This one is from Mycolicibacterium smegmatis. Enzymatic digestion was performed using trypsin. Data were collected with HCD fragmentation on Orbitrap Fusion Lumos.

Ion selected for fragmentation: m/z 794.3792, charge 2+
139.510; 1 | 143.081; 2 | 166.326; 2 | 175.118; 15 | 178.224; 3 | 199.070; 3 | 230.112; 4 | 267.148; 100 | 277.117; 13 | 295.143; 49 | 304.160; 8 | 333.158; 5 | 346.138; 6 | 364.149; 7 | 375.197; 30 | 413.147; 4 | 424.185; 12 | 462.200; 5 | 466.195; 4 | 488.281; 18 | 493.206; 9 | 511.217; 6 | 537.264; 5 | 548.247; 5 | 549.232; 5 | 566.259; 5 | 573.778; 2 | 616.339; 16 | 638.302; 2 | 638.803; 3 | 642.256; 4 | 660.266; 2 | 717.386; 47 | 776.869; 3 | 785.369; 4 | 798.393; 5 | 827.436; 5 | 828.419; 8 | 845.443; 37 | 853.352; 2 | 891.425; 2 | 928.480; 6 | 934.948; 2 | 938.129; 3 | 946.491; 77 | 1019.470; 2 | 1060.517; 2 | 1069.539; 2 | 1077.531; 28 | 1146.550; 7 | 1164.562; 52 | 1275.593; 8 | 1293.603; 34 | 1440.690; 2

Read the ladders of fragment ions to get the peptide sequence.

The uncharged mass of the precursor at m/z 794.3792 (2+) is 1586.744 Da.

y fragments, read from the C-terminus, starting with one water and one proton (19.018):
y1 175.118: +156.100 = R
y2 304.160: +129.042 = E
y3 375.197: +71.037 = A
y4 488.281: +113.084 = L/I
y5 616.339: +128.058 = Q
y6 717.386: +101.047 = T
y7 845.443: +128.057 = Q
y8 946.491: +101.048 = T
y9 1077.531: +131.040 = M
y10 1164.562: +87.031 = S
y11 1293.603: +129.041 = E
MH+ exceeds the last y ion by 294.15, corresponding to a mass that would fit F + F

Reading the b ions from the N-terminus, with a proton (1.007) as the start:
b2 295.143: +294.136 = a mass that would fit F + F
b3 424.185: +129.042 = E
b4 511.217: +87.032 = S
b5 642.256: +131.039 = M

Sequence with mass gaps: (294.136 Da)ESMTQTQLAER. Mass does not tell L from I, so L stands for either.

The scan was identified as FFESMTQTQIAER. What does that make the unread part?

FF weighs 294.137, for the gap of 294.136.
Peptide mass: 1586.740 Da (calculated).

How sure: 99%
Matched peaks: 175.118 = y(1), 304.160 = y(2), 375.197 = y(3), 488.281 = y(4), 616.339 = y(5), 717.386 = y(6), 845.443 = y(7), 946.491 = y(8), 1077.531 = y(9), 1164.562 = y(10), 1293.603 = y(11), 295.143 = b(2), 424.185 = b(3), 511.217 = b(4), 642.256 = b(5), 827.436 = y(7)-H2O, 828.419 = y(7)-NH3, 928.480 = y(8)-H2O, 1146.550 = y(10)-H2O, 573.778 = y(10)-H2O++, 1275.593 = y(11)-H2O, 638.302 = y(11)-H2O++, 493.206 = b(4)-H2O, 853.352 = b(7)-H2O, 267.148 = a(2), 785.369 = precursor-H2O++, 230.112 = internal TQ, 277.117 = internal FE, 346.138 = internal FES-H2O, 364.149 = internal FES, 462.200 = internal MTQT, 638.803 = y(11)-H2O++ iso1